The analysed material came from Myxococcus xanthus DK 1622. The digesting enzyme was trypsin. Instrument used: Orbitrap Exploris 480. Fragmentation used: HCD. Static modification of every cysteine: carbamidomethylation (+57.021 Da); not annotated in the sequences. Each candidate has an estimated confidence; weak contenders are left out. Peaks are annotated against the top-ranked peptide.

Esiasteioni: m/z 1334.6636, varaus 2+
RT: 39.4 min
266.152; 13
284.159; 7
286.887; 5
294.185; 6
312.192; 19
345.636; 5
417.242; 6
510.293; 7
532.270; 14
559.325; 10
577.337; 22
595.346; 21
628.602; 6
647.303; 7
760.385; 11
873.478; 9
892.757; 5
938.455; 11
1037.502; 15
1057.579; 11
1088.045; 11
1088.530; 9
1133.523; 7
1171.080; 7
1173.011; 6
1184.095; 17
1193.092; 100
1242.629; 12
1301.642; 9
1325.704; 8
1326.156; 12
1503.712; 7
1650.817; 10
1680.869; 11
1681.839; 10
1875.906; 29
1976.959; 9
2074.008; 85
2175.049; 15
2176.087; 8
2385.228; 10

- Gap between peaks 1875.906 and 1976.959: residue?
  A difference of 101.053 is observed; it matches threonine (T), residue mass 101.048.

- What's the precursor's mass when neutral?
  Neutral mass = 2 × (m/z − 1.00728) = 2667.313 Da.

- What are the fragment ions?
  m/z 417.242: y3
m/z 532.270: y4
m/z 647.303: y5
m/z 760.385: y6
m/z 873.478: y7
m/z 1057.579: y9
m/z 1301.642: y11
m/z 1503.712: y13
m/z 1650.817: y14
m/z 1875.906: y16
m/z 938.455: y16^2
m/z 1976.959: y17
m/z 2074.008: y18
m/z 1037.502: y18^2
m/z 2175.049: y19
m/z 1088.045: y19^2
m/z 2385.228: y21
m/z 1193.092: y21^2
m/z 1242.629: y22^2
m/z 284.159: b3
m/z 595.346: b6
m/z 1184.095: y21-H2O^2
m/z 266.152: b3-H2O
m/z 577.337: b6-H2O
m/z 1326.156: prec-NH3^2
m/z 312.192: internal-PLT
m/z 510.293: internal-PLTPT

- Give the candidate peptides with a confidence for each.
  1. PSVPLTPTPQFSDEDLAILDDIER | very likely, 90%

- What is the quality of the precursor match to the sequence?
  The error is -5.7 ppm, given a calculated m/z of 1334.6712.

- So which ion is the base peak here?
  That's y21^2 at m/z 1193.092, in other words the last 21 residues (PLTPTPQFSDEDLAILDDIER), charge 2+.

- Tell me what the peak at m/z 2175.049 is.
  m/z: 2175.049 | Ion: y19 | Description: the last 19 residues (TPTPQFSDEDLAILDDIER), charge 1+

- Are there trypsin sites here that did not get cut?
  Missed sites: 0.